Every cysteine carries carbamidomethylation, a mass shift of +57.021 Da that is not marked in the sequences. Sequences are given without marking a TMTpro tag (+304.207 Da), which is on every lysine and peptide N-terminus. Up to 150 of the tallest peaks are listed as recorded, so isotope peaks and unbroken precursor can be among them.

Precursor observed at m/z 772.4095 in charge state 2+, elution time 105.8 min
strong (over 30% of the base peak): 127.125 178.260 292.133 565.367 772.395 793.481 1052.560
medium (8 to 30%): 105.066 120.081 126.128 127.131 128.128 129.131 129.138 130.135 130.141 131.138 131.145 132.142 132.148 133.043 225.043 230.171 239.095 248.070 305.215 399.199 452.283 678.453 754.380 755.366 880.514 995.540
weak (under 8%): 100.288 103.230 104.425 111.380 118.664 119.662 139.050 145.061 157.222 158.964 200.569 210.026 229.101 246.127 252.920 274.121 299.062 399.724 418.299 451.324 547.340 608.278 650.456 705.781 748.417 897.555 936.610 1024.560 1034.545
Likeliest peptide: FLLDSDGLSCL 90%
Modifications: only the fixed ones
Molecular formula: C62[13C]7H111N13[15N]2O22S
Theoretical neutral mass: 1542.7924 Da
Precursor mass error: +7.8 ppm
Intensity explained: 63%
Order taken from the database: L8-S9, C10-L11
Annotated peaks:
292.133: y2
452.283: b1
565.367: b2
678.453: b3
793.481: b4
880.514: b5
995.540: b6
1052.560: b7
274.121: y2-H2O
1034.545: b7-H2O
650.456: a3
1024.560: a7
248.070: int SC
120.081: imm. F
133.043: imm. C(cam)
305.215: cleaved tag
126.128: tag reporter
127.125: tag reporter
127.131: tag reporter
128.128: tag reporter
129.131: tag reporter
129.138: tag reporter
130.135: tag reporter
130.141: tag reporter
131.138: tag reporter
131.145: tag reporter
132.142: tag reporter
132.148: tag reporter

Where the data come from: Source species: Mus musculus. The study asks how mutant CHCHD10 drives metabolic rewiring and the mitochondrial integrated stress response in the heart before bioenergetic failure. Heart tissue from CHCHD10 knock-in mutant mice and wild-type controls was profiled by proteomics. Recorded for this sample: material: heart. Protease used: trypsin. Fragmentation was carried out by HCD, with Orbitrap Fusion Lumos as the instrument.